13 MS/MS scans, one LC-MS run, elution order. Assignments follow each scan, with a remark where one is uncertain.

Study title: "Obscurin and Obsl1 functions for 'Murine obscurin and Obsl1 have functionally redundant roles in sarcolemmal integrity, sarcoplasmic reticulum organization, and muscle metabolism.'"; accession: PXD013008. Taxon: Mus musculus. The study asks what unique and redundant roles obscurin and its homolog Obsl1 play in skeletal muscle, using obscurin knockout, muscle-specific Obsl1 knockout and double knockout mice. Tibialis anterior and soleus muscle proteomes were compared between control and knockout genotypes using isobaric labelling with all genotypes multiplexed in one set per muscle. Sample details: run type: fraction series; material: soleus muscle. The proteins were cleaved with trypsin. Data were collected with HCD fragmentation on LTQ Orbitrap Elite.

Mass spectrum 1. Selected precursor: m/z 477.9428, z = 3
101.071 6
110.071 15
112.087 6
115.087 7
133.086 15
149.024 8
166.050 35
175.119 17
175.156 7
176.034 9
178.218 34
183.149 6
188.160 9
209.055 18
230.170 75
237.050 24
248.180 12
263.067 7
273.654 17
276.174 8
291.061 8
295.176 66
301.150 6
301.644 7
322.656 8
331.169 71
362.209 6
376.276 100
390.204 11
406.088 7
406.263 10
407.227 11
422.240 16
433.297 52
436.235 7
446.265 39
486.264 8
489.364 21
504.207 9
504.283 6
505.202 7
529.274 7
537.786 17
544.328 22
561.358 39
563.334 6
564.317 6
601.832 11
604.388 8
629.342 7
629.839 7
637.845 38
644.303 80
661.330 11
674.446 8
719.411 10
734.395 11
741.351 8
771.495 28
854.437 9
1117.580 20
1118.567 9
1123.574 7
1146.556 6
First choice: (+229.16)-C(+57.02)RDPLQGK(+229.16)
Conf.: secure, 99%
Bonds covered: 7 of 7; Peptide ends: one end was not made by the enzyme; Residues the ladder does not order: none
Labelled peaks:
* 376.276 = y1
* 644.303 = b3-17
* 230.170 = whole tag
* 331.169 = b3^2
* 433.297 = y2
* 561.358 = y3
* 771.495 = y5
* 544.328 = y3-17
* 273.654 = b2^2
* 390.204 = b1
* 661.330 = b3
* 854.437 = b5-17
* 741.351 = b4-17
* 322.656 = b3-17^2
* 674.446 = y4
* 529.274 = b2-17
* 436.235 = b5^2
* 101.071 = imm(Q)
* 362.209 = a1
* 112.087 = imm(R-17)

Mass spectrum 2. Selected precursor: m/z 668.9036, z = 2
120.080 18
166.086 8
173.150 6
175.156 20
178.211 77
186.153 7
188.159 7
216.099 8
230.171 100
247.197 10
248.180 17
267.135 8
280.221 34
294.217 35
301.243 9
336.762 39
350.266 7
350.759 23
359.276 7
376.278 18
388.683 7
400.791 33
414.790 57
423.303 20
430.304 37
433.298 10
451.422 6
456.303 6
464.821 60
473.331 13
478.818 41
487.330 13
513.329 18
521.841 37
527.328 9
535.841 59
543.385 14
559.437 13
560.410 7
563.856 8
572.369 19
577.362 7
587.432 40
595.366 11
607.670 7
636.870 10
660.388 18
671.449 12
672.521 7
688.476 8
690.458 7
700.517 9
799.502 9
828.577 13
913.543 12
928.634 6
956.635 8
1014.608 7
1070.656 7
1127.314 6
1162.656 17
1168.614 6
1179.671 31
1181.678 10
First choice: (+229.16)-K(+229.16)IQQNTF
Conf.: secure, 98%
Bonds covered: 6 of 6; Peptide ends: one end was not made by the enzyme; Residues the ladder does not order: none
Labelled peaks:
* 230.171 = whole tag
* 535.841 = b5^2
* 478.818 = b4^2
* 587.432 = b1
* 120.080 = imm(F)
* 660.388 = parent-17^2
* 828.577 = b3
* 559.437 = a1
* 527.328 = b5-17^2
* 700.517 = b2
* 956.635 = b4
* 267.135 = y2
* 166.086 = y1
* 1070.656 = b5
* 577.362 = b6-18^2
* 672.521 = a2
* 928.634 = a4

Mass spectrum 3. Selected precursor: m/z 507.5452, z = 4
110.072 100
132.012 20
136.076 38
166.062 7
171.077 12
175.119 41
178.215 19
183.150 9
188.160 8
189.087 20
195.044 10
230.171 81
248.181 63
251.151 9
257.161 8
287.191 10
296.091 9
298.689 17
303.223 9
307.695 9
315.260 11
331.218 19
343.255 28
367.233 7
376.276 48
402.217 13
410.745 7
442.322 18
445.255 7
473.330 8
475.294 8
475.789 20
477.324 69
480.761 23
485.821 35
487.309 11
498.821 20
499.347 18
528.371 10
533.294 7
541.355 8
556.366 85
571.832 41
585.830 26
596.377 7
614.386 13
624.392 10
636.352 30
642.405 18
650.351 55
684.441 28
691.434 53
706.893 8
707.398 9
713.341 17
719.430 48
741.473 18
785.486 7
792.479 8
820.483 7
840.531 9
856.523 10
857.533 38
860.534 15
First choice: no reliable match

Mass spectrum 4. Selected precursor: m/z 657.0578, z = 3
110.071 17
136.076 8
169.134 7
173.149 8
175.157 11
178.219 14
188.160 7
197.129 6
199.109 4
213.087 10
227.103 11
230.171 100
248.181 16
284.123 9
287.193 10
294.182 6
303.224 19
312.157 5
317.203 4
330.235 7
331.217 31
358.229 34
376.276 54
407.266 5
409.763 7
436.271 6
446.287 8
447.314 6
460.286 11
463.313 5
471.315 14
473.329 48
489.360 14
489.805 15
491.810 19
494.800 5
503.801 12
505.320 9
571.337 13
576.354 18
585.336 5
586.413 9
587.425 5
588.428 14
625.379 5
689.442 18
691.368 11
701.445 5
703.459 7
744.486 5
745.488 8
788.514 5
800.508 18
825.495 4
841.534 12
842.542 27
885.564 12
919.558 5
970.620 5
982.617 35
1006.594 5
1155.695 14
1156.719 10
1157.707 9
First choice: (+229.16)-K(+229.16)SSGTSYPDVLK(+229.16)
Conf.: secure, 99%
Bonds covered: 9 of 11; Peptide ends: one end was not made by the enzyme; Residues the ladder does not order: S2-G4
Labelled peaks:
* 230.171 = whole tag
* 376.276 = y1
* 800.508 = y5
* 588.428 = y3
* 489.360 = y2
* 503.801 = b6^2
* 691.368 = b9^2
* 460.286 = b5^2
* 136.076 = imm(Y)
* 703.459 = y4
* 409.763 = b4^2
* 494.800 = b6-18^2
* 585.336 = b7^2
* 919.558 = b5
* 312.157 = int(PDV)
* 1006.594 = b6
* 587.425 = b1

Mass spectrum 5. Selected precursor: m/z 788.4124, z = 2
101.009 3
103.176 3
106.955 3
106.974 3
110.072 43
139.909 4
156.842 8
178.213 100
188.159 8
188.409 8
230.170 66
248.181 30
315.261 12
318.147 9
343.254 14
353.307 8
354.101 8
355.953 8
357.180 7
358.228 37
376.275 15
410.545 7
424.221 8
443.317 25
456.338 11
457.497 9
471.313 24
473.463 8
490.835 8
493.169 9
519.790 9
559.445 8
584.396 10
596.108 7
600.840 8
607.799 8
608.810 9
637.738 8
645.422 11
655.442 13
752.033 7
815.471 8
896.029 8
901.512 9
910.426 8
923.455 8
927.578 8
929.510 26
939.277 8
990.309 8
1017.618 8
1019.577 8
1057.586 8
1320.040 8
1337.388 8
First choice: (+229.16)-ILQAC(+57.02)GGHSLGAY
Conf.: uncertain, 60%
Labelled peaks:
* 230.170 = whole tag
* 110.072 = imm(H)
* 929.510 = b7
* 343.254 = b1
* 655.442 = b4
* 315.261 = a1
* 456.338 = b2
* 584.396 = b3
* 901.512 = a7
* 815.471 = b5

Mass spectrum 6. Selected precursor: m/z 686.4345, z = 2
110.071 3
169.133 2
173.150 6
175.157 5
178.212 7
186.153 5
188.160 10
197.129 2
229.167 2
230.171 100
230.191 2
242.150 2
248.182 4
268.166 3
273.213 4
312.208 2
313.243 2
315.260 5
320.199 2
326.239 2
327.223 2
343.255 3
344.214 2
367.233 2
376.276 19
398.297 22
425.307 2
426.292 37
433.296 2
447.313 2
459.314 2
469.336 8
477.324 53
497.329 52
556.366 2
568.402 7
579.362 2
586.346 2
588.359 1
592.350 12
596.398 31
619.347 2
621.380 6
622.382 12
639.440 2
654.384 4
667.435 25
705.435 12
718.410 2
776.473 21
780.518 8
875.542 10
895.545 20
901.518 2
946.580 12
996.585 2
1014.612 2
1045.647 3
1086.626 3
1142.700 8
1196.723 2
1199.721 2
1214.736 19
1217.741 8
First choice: (+229.16)-PVAVALDTK(+229.16)
Conf.: secure, 99%
Bonds covered: 8 of 8; Residues the ladder does not order: none
Labelled peaks:
* 230.171 = whole tag
* 477.324 = y2
* 497.329 = b3
* 426.292 = b2
* 596.398 = b4
* 667.435 = b5
* 398.297 = a2
* 776.473 = y5
* 895.545 = b7
* 376.276 = y1
* 592.350 = y3
* 946.580 = y7
* 705.435 = y4
* 875.542 = y6
* 469.336 = a3
* 780.518 = b6
* 568.402 = a4
* 1045.647 = y8
* 327.223 = b1
* 459.314 = y2-18
* 996.585 = b8
* 639.440 = a5
* 242.150 = int(AVA)
* 344.214 = y4-18^2

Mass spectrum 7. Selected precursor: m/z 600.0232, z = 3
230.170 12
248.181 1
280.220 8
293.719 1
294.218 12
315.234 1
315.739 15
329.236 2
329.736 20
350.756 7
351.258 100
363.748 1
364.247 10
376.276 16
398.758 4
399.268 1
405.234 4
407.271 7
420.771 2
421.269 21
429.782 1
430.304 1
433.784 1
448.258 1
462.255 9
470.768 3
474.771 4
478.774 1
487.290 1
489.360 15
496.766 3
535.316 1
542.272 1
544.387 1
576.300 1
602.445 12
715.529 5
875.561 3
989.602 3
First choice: (+229.16)-K(+229.16)AC(+47.98)NC(+57.02)LLLK(+229.16)
Conf.: probable, 90%
Bonds covered: 8 of 8; Residues the ladder does not order: none
Labelled peaks:
* 329.736 = b2^2
* 376.276 = y1
* 489.360 = y2
* 602.445 = y3
* 230.170 = whole tag
* 294.218 = b1^2
* 462.255 = b4^2
* 715.529 = y4
* 405.234 = b3^2
* 989.602 = y6
* 875.561 = y5
* 542.272 = b5^2

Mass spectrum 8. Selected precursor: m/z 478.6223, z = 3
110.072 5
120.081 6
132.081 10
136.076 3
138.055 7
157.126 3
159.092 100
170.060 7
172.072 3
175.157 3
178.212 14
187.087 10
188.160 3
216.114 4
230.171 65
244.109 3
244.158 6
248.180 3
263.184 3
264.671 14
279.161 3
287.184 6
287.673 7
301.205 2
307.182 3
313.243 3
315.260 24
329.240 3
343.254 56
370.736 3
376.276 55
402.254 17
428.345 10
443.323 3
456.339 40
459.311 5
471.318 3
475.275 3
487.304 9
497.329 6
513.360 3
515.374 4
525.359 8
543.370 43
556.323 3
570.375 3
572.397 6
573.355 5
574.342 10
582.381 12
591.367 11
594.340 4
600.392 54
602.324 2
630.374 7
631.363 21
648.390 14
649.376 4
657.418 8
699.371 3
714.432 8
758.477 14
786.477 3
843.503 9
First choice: (+229.16)-LISGWGNTK(+229.16)
Conf.: secure, 99%
Bonds covered: 7 of 8; Peptide ends: one end was not made by the enzyme; Residues the ladder does not order: N7-T8
Labelled peaks:
* 159.092 = imm(W)
* 230.171 = whole tag
* 343.254 = b1
* 376.276 = y1
* 600.392 = b4
* 543.370 = b3
* 456.339 = b2
* 315.260 = a1
* 631.363 = y4-17
* 648.390 = y4
* 758.477 = a5
* 582.381 = b4-18
* 591.367 = y3
* 574.342 = y3-17
* 428.345 = a2
* 525.359 = b3-18
* 287.673 = y3-17^2
* 630.374 = y4-18
* 287.184 = y3-18^2
* 572.397 = a4
* 459.311 = y2-18
* 573.355 = y3-18
* 216.114 = int(GW-28)
* 515.374 = a3
* 172.072 = int(GN)
* 786.477 = b5
* 244.109 = int(GW)

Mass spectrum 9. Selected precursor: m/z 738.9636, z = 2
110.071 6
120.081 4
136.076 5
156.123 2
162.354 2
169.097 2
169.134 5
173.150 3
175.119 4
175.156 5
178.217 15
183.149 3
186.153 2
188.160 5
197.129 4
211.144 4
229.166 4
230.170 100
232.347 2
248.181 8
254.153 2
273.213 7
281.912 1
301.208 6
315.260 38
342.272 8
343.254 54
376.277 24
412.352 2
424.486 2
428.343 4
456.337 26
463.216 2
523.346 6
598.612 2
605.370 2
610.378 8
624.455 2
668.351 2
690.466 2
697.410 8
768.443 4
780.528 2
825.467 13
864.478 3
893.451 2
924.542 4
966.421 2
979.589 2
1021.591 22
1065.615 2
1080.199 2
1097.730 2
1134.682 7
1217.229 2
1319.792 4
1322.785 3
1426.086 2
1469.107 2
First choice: (+229.16)-ILPVGASSFK(+229.16)
Conf.: secure, 99%
Bonds covered: 9 of 9; Peptide ends: one end was not made by the enzyme; Residues the ladder does not order: none
Labelled peaks:
* 230.170 = whole tag
* 343.254 = b1
* 315.260 = a1
* 456.337 = b2
* 376.277 = y1
* 1021.591 = y8
* 825.467 = y6
* 697.410 = y4
* 610.378 = y3
* 1134.682 = y9
* 523.346 = y2
* 169.134 = int(PV-28)
* 924.542 = y7
* 428.343 = a2
* 211.144 = int(LP)
* 768.443 = y5
* 120.081 = imm(F)
* 197.129 = int(PV)
* 183.149 = int(LP-28)
* 254.153 = int(PVG)
* 780.528 = b6

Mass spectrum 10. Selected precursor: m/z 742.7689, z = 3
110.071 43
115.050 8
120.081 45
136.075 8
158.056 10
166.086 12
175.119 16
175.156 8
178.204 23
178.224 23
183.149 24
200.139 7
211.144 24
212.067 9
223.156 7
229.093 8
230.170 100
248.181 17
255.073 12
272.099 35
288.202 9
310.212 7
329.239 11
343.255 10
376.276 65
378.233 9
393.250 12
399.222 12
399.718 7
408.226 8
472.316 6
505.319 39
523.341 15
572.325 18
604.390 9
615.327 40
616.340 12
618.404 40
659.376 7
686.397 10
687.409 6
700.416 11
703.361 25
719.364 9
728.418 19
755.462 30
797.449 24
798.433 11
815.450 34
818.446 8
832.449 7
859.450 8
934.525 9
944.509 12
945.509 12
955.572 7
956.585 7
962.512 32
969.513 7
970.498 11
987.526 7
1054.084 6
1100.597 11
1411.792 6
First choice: (+229.16)-PSSNISFPLVTVHLEK(+229.16)
Conf.: secure, 99%
Bonds covered: 9 of 15; Residues the ladder does not order: P1-N4, P8-V10, T11-V12
Labelled peaks:
* 230.170 = whole tag
* 376.276 = y1
* 120.081 = imm(F)
* 110.071 = imm(H)
* 615.327 = b4
* 618.404 = y3
* 505.319 = y2
* 815.450 = b6
* 962.512 = b7
* 755.462 = y4
* 211.144 = int(PL)
* 183.149 = int(PL-28)
* 797.449 = b6-18
* 728.418 = b5
* 945.509 = b7-18 13C
* 944.509 = b7-18
* 700.416 = a5
* 798.433 = b6-17
* 934.525 = a7
* 378.233 = y4^2
* 955.572 = y6
* 310.212 = int(PLV)

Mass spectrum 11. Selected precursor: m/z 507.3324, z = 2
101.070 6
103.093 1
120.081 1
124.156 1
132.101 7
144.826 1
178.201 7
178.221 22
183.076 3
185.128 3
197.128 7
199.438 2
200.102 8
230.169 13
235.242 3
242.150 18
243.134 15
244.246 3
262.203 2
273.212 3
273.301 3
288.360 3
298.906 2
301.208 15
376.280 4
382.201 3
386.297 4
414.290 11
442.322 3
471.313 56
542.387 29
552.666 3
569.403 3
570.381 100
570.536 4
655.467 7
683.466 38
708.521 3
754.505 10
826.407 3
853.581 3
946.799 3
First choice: (+229.16)-ALGVLAQL
Conf.: secure, 99%
Bonds covered: 7 of 7; Peptide ends: one end was not made by the enzyme; Residues the ladder does not order: none
Labelled peaks:
* 570.381 = b4
* 471.313 = b3
* 683.466 = b5
* 542.387 = a4
* 242.150 = y2-18
* 243.134 = y2-17
* 301.208 = b1
* 230.169 = whole tag
* 414.290 = b2
* 754.505 = b6
* 200.102 = int(AQ)
* 655.467 = a5
* 132.101 = y1
* 101.070 = imm(Q)
* 386.297 = a2
* 273.212 = a1
* 185.128 = int(LA)

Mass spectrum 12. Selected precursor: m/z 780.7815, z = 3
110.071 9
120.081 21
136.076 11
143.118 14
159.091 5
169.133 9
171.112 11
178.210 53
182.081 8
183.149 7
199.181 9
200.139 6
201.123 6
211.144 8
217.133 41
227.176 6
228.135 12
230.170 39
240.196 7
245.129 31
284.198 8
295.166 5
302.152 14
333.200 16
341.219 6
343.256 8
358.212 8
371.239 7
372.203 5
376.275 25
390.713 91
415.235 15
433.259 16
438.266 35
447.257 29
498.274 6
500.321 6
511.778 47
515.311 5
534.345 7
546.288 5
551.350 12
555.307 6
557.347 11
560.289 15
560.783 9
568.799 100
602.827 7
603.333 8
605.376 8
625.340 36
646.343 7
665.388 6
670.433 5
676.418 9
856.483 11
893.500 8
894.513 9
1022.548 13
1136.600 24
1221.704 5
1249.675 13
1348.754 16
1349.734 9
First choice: (+229.16)-AHLNDLENIVPFLGIGLLY
Conf.: secure, 99%
Bonds covered: 11 of 18; Peptide ends: one end was not made by the enzyme; Residues the ladder does not order: A1-H2, P11-L17
Labelled peaks:
* 568.799 = b8^2
* 390.713 = b5^2
* 511.778 = b7^2
* 217.133 = int(PF-28)
* 230.170 = whole tag
* 625.340 = b9^2
* 438.266 = b2
* 245.129 = int(PF)
* 447.257 = b6^2
* 1136.600 = b8
* 120.081 = imm(F)
* 1348.754 = b10
* 333.200 = b4^2
* 560.289 = b8-17^2
* 415.235 = int(PFLG)
* 143.118 = int(LG-28)
* 1022.548 = b7
* 1249.675 = b9
* 228.135 = int(LN)
* 551.350 = b3
* 136.076 = imm(Y)
* 171.112 = int(LG)
* 199.181 = int(LL-28)
* 110.071 = imm(H)
* 893.500 = b6
* 358.212 = int(PFL)
* 182.081 = y1
* 284.198 = int(LGI)
* 341.219 = int(LGIG)
* 665.388 = b4
* 200.139 = int(LN-28)
* 227.176 = int(LL)
* 295.166 = y2

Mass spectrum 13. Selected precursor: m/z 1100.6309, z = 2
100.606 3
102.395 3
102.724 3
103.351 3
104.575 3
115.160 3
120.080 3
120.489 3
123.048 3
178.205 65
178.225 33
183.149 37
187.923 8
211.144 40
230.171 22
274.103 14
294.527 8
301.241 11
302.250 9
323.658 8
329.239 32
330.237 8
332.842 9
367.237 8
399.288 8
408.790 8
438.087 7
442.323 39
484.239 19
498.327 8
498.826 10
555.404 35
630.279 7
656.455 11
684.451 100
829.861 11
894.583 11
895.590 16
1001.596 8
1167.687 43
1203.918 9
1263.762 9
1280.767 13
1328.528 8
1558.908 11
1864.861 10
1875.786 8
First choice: (+229.16)-VILEPLTGDLPIVGAVSMF
Conf.: probable, 85%
Bonds covered: 7 of 18; Peptide ends: one end was not made by the enzyme; Residues the ladder does not order: P5-L6, T7-D9, P11-F19
Labelled peaks:
* 684.451 = b4
* 1167.687 = b9
* 442.323 = b2
* 555.404 = b3
* 329.239 = b1
* 230.171 = whole tag
* 484.239 = int(PLTGD)
* 274.103 = int(TGD)
* 1280.767 = b10
* 894.583 = b6
* 301.241 = a1
* 656.455 = a4
* 367.237 = int(PIVG)
* 120.080 = imm(F)